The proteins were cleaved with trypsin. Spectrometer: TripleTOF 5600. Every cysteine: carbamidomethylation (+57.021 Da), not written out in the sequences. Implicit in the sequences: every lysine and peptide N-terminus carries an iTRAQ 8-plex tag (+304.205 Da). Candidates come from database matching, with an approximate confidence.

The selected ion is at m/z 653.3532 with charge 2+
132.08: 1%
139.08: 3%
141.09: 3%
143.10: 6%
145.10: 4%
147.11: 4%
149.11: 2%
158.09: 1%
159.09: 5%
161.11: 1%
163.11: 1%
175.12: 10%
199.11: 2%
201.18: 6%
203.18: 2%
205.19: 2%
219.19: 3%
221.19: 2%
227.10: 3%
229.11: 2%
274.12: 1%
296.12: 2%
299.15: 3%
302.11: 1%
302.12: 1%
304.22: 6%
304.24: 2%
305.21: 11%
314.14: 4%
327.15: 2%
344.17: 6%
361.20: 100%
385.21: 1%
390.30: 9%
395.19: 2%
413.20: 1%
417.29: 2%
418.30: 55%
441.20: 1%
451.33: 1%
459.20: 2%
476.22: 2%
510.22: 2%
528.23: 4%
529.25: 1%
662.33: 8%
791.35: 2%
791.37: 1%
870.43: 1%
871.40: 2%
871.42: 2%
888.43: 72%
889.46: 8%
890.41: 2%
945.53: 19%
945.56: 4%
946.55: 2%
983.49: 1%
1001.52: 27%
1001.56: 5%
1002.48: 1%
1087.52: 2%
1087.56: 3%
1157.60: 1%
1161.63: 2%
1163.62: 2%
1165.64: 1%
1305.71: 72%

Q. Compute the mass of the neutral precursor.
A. That works out to 1304.692 Da: (m/z − 1.00728) × 2.

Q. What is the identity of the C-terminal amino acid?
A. Arginine, i.e. R.

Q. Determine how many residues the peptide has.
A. Its length is 8 residues.

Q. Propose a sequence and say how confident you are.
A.
1) LPESVDWR (99%)

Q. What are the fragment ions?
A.
y2: 361.20
y7: 888.43
parent: 1305.71
b1: 418.30
b6: 945.53
y1: 175.12
a1: 390.30
y5: 662.33
y2-NH3: 344.17
imm W: 159.09
int. PESVD: 528.23
int. PES: 314.14
y3-NH3: 459.20
y7-NH3: 871.40
y3: 476.22
int. PESV: 413.20
y6: 791.37

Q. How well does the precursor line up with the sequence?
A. A theoretical m/z of 653.3589 puts the error at -8.7 ppm.

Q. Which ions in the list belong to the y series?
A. y1, y2, y3, y5, y6 and y7.

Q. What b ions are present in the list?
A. b1 and b6.

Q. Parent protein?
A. Cysteine proteinase (Ahy_A06g030910, A0A445CXS3), residues 139 to 146 (shared; other genes: 1).